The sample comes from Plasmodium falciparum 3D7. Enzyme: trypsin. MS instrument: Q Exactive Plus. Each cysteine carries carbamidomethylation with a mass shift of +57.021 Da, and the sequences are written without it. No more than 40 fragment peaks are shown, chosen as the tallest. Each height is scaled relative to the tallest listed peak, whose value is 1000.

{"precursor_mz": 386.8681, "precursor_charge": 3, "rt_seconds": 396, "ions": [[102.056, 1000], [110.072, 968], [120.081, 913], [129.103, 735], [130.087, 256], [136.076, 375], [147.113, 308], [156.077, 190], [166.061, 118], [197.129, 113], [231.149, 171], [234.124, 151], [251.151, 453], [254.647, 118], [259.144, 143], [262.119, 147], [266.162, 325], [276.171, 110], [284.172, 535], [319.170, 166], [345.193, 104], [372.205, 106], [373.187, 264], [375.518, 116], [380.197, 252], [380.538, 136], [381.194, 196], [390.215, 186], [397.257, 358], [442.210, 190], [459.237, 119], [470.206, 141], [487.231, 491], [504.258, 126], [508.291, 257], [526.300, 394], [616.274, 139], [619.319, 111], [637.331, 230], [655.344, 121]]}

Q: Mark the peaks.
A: {"y1": 147.113, "y2": 284.172, "y3": 397.257, "y4": 526.300, "y5": 655.344, "b2": 276.171, "b3": 390.215, "b4": 504.258, "y1-H2O": 129.103, "y1-NH3": 130.087, "y2-H2O": 266.162, "y4-H2O": 508.291, "y4-H2O++": 254.647, "y5-H2O": 637.331, "y5-H2O++": 319.170, "b2-NH3": 259.144, "b3-H2O": 372.205, "b3-NH3": 373.187, "b4-NH3": 487.231, "b5-NH3": 616.274, "parent-NH3+++": 381.194, "int. FN-CO": 234.124, "int. LH": 251.151, "int. FN": 262.119, "int. ELH": 380.197, "E immonium": 102.056, "H immonium": 110.072, "F immonium": 120.081}

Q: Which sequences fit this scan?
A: KFNNEELHK, probability 99%

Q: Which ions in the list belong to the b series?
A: b2, b3 and b4.

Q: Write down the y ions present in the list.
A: y1, y2, y3, y4 and y5.

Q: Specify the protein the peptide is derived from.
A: Gametocyte surface protein P230 (PFS230, P68874), residues 1354 to 1362.

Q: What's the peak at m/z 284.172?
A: The signal at m/z 284.172 is annotated y2: the last 2 residues (HK), charge 1+.